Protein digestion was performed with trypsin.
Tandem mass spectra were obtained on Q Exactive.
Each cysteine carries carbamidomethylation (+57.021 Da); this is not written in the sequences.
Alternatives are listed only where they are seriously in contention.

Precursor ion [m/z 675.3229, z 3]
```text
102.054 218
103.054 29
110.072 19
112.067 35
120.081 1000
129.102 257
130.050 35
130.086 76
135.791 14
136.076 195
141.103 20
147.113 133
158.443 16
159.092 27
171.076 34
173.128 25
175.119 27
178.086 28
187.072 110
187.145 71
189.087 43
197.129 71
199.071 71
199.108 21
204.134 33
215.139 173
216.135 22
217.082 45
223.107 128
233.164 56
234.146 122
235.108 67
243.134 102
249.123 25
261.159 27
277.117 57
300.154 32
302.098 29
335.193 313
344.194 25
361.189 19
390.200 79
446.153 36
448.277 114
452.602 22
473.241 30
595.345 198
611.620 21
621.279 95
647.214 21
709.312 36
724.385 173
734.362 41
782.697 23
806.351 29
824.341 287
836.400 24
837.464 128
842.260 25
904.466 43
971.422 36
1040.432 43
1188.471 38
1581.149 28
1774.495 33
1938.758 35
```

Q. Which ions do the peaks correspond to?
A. 147.113 -> y1, 234.146 -> y2, 335.193 -> y3, 448.277 -> y4, 595.345 -> y5, 724.385 -> y6, 837.464 -> y7, 216.135 -> b2, 709.312 -> b7, 824.341 -> b8, 971.422 -> b9, 129.102 -> y1-H2O, 130.086 -> y1-NH3, 159.092 -> y3-H2O++, 199.108 -> b2-NH3, 361.189 -> b3-H2O, 1040.432 -> b10-H2O, 171.076 -> internal-TS-H2O, 187.072 -> internal-GE, 187.145 -> internal-IT-CO, 189.087 -> internal-TS, 197.129 -> internal-IT-H2O, 199.071 -> internal-SE-H2O, 215.139 -> internal-IT, 217.082 -> internal-SE, 233.164 -> internal-FI-CO, 235.108 -> internal-FS, 243.134 -> internal-EL, 249.123 -> internal-EF-CO, 261.159 -> internal-FI, 277.117 -> internal-EF, 302.098 -> internal-GED, 390.200 -> internal-LEF, 102.054 -> imm. E, 120.081 -> imm. F, 136.076 -> imm. Y

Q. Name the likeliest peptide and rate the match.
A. KSYGSGEDFSELEFITSK
Est. probability: 0.99